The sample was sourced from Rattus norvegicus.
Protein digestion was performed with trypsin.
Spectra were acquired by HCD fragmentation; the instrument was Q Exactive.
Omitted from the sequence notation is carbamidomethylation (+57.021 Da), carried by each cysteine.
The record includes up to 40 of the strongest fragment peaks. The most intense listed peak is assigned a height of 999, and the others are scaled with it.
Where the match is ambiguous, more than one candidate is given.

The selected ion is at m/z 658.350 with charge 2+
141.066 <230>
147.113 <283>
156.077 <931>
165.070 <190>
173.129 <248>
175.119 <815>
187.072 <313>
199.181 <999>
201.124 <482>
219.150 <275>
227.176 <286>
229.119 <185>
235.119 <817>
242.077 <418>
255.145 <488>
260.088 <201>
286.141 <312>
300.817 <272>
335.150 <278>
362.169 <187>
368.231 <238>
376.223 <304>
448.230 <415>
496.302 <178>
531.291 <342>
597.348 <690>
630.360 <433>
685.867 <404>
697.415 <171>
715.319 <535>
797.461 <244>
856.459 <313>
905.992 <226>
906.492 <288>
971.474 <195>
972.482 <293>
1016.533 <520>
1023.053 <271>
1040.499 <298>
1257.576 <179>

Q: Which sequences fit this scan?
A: ADIGDTIVYLVH
Confidence: 0.99

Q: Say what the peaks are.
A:
156.08	y1+
187.07	b2+
255.15	y2+
286.14	int. DIG
368.23	y3+
376.22	int. IVY
531.29	y4+
630.36	y5+
1016.53	y9+

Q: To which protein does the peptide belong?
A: Leucine--tRNA ligase, cytoplasmic (Lars1, Q5PPJ6), residues 1167 to 1178.

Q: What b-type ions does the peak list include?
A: b2.